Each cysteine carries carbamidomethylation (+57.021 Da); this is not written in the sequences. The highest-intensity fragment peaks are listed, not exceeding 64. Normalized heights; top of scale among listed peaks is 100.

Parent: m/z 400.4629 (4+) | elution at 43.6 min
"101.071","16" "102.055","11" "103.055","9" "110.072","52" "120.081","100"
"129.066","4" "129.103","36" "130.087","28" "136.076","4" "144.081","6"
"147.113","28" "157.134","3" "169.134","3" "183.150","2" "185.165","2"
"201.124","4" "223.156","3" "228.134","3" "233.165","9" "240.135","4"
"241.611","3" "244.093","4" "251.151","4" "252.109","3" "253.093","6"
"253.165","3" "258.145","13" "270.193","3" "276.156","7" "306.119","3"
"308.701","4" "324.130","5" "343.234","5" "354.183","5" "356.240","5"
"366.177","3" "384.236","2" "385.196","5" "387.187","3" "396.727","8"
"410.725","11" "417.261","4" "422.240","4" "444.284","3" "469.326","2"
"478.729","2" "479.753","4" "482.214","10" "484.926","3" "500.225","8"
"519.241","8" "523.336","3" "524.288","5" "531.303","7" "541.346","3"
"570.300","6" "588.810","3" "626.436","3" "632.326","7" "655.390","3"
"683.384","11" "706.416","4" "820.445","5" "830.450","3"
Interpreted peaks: 147.113 y1+, 276.156 y2+, 519.241 y4+, 632.326 y5+, 385.196 y6++, 417.261 b3+, 531.303 b4+, 830.450 b7+, 129.103 y1-H2O+, 130.087 y1-NH3+, 258.145 y2-H2O+, 387.187 y3-H2O+, 233.165 a2+, 223.156 internal HI-CO, 228.134 internal NI, 244.093 internal NE, 251.151 internal HI, 270.193 internal IR, 306.119 internal GEH-H2O, 324.130 internal GEH, 384.236 internal IRN, 102.055 imm E, 110.072 imm H, 120.081 imm F
Top hit: FIRNIGEHINEEK
Certainty: 99%
Calculated mass: 1597.8213 Da
Precursor error: +0.8 ppm
Matched intensity: 64%
Backbone bonds with an ion: 7 of 12
Protein's organism: Mus musculus
Neutral mass: 1597.822 Da

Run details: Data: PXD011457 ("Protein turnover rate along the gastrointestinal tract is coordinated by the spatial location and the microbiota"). Organism of origin: Mus musculus. Sample conditions: fraction: SAX fraction pH 11. Protein digestion was performed with trypsin. Spectra were acquired by HCD fragmentation.